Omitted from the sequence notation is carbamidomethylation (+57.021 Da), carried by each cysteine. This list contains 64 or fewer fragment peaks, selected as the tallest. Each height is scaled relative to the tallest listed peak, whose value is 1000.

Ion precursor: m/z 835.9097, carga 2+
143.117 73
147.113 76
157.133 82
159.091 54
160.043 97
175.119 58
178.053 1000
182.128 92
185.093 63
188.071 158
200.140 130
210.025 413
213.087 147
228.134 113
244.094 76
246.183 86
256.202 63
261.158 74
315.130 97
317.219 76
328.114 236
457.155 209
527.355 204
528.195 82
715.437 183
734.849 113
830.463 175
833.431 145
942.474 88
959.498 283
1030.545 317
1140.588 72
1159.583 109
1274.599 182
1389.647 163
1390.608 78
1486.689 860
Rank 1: ALPDDEAEDTSPLAVK (almost certain)
Bond coverage: 12 of 15
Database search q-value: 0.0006
Taxon: Mus musculus
Peptide ends: one end was not made by the enzyme
Stretches of unproven order: A1-L2, T10-S11, P12-L13
Ions assigned: 147.113 [y1], 157.133 [a2], 185.093 [int SP], 213.087 [int PD], 246.183 [y2], 317.219 [y3], 328.114 [int PDD], 457.155 [int PDDE], 527.355 [y5], 528.195 [int PDDEA], 715.437 [y7], 734.849 [y14-H2O^2], 830.463 [y8], 942.474 [y9-NH3], 959.498 [y9], 1030.545 [y10], 1159.583 [y11], 1274.599 [y12], 1389.647 [y13], 1486.689 [y14]

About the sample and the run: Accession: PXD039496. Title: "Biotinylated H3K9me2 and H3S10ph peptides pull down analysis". Sampled organism(s): Mus musculus. Mouse spermatogonial stem cells were differentiated in vitro for 48 h by co-culture with testicular somatic cells, and lysates were used for pull-down with biotinylated histone H3 peptides. Unmodified H3, H3K9me2 and H3S10ph peptide baits (three replicates each) were compared to identify modification-specific binding proteins. The sample: strain: EGFP-SSC cell line; material: spermatogonial stem cell lysate; treatment: H3S10ph peptide bait; time: 48 h differentiation co-culture; extract: biotin-streptavidin peptide pull-down, on-bead digest. The digest was prepared with trypsin. Acquisition was done on Orbitrap Fusion Lumos. Charge deconvolution was applied to those fragments whose charge was readable.